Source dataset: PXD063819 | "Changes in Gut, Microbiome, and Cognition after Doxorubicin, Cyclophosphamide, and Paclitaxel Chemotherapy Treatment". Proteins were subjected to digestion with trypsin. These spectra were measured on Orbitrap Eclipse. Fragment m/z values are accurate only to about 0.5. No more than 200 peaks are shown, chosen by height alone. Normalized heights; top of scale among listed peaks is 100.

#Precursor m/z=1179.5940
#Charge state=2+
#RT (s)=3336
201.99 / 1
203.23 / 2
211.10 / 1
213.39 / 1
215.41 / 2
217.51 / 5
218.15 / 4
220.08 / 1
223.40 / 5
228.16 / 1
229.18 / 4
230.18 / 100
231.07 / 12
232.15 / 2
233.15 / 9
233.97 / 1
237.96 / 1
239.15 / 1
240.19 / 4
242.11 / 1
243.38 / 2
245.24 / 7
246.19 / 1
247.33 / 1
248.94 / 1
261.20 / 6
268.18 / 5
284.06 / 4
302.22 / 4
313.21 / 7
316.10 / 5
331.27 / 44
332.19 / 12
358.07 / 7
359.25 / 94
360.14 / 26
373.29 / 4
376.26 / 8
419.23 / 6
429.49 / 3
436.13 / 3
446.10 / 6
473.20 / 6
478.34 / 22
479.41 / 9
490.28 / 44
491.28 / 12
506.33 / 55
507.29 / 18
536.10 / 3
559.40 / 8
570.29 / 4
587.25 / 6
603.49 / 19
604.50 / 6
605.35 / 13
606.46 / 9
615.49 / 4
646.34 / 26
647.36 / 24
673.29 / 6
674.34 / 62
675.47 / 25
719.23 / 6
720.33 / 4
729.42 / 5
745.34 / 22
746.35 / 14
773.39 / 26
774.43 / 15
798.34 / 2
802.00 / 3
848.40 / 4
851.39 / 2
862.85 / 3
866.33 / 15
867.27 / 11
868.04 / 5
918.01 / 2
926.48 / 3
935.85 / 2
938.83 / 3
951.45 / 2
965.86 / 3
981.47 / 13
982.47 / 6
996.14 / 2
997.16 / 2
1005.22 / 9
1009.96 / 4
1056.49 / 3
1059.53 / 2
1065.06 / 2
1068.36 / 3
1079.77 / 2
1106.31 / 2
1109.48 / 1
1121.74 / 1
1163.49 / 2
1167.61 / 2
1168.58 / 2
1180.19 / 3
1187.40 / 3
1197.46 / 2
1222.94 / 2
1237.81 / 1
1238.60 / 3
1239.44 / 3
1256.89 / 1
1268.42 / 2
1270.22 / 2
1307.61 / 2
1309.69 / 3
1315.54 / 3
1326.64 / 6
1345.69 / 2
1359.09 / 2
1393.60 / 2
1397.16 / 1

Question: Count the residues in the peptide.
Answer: Its length is 16 residues.

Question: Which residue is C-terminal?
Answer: It is lysine (K).

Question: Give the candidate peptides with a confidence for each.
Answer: (tmt)-EFPAVPYSAWDFNDNK(tmt)
Certainty: 99%

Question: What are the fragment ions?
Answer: 376.26 (y1), 490.28 (y2), 605.35 (y3), 719.23 (y4), 866.33 (y5), 981.47 (y6), 1167.61 (y7), 1238.60 (y8), 359.25 (b1), 506.33 (b2), 603.49 (b3), 674.34 (b4), 773.39 (b5), 473.20 (y2-NH3), 848.40 (y5-H2O), 1307.61 (y9-H2O), 331.27 (a1), 478.34 (a2), 646.34 (a4), 745.34 (a5 or y10²⁺), 360.14 (b1+i), 491.28 (y2+i), 507.29 (b2+i), 604.50 (b3+i), 675.47 (b4+i), 774.43 (b5+i), 982.47 (y6+i), 1168.58 (y7+i)

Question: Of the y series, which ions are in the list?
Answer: y1, y2, y3, y4, y5, y6, y7 and y8.

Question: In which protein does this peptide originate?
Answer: Pancreatic alpha-amylase 2a5 (Amy2a5, P00688), residues 140 to 155 (other genes whose proteins hold it: 3).

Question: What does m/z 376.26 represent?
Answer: That's y1 at m/z 376.26, in other words the last residue (K), charge 1+.